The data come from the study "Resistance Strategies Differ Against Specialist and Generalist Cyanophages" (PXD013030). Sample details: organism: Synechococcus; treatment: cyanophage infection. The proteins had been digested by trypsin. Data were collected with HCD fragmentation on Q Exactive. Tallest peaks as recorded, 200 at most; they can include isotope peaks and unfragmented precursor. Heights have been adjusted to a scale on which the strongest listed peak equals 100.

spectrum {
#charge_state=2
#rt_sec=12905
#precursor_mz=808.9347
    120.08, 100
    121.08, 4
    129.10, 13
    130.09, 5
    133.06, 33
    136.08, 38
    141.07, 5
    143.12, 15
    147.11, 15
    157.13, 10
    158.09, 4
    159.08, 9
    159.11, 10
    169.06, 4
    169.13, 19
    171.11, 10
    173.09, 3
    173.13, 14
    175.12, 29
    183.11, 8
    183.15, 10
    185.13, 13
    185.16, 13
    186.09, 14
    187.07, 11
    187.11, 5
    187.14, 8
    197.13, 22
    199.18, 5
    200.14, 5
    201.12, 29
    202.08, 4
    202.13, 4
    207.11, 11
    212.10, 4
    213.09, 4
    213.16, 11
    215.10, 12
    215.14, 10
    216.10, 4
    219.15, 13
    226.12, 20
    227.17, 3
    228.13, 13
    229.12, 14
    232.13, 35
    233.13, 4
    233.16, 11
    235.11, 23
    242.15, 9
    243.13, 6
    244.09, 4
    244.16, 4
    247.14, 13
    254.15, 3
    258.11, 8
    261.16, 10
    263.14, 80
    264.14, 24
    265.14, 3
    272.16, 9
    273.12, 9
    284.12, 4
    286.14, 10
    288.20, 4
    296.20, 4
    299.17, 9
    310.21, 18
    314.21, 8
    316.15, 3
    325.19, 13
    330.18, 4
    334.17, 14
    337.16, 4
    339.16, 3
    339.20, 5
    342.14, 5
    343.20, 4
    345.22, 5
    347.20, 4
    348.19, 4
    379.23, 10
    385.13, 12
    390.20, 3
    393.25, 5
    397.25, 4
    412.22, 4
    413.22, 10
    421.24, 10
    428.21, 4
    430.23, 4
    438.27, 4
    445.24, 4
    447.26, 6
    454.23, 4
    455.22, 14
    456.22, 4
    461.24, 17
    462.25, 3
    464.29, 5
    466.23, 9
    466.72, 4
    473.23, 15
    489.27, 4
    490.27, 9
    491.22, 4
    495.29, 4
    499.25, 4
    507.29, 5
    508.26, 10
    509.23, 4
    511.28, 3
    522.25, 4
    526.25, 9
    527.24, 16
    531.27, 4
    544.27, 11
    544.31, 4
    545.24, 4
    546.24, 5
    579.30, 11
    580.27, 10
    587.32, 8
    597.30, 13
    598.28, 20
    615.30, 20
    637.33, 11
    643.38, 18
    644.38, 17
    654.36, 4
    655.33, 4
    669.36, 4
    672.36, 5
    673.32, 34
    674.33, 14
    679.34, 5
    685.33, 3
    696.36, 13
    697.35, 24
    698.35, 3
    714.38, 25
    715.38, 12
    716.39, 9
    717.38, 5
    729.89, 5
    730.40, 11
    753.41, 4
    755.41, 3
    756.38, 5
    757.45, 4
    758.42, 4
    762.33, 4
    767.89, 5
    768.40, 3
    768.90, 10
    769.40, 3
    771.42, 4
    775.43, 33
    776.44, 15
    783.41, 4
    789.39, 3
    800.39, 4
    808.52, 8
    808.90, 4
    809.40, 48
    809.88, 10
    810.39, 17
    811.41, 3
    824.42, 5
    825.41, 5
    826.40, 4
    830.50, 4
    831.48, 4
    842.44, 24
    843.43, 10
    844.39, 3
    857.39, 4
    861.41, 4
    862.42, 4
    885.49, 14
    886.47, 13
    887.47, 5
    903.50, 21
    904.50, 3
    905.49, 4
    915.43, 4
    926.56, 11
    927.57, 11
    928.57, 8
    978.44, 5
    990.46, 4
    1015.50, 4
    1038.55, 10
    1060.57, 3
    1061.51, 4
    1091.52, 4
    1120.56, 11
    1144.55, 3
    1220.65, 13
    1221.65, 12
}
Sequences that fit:
1. ANSSLAAVQPVLSFVN (0.99)
Theoretical neutral mass: 1615.8570 Da
Precursor error: -1.3 ppm
Explained intensity: 37%
Bond coverage: 11 of 15
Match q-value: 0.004
Peptide ends: one end was not made by the enzyme
What each peak is: imm F = 120.08; y2 = 232.13; y1 = 133.06; y7 = 775.43; b8 = 714.38; b8-NH3 = 697.35; b9 = 842.44; y8 = 903.50; b7-NH3 = 598.28; b7 = 615.30; int PVLSFV = 643.38; int PVL = 310.21; b6-NH3 = 527.24; y7 isotope = 776.44; b5 = 473.23; b5-H2O = 455.22; int SFV = 334.17; y8-H2O = 885.49; b2 = 186.09; y8-NH3 = 886.47; int VQP = 325.19; b13-H2O = 1220.65; b7-H2O = 597.30; b8-H2O = 696.36; b13-H2O isotope = 1221.65; y2-NH3 = 215.10; b8 isotope = 715.38; b6 = 544.27; b9 isotope = 843.43; b11 = 1038.55; b3 = 273.12; int AAV = 242.15; y4 = 466.23; b8 2nd isotope = 716.39; int SLA = 272.16; int AVQ = 299.17; b6-H2O = 526.25; b4-H2O = 342.14; b9-H2O = 824.42; y8-NH3 isotope = 887.47; b9-NH3 = 825.41; int LSF-H2O = 330.18; int PVLS = 397.25; int QPVL = 438.27; int LSF = 348.19; imm F isotope = 121.08; int SLAA = 343.20; b2-NH3 = 169.06; a5 = 445.24; y2 isotope = 233.13; a2 = 158.09; int PVLSF = 544.31; b8-NH3 isotope = 698.35; y8 isotope = 904.50; int SLA-H2O = 254.15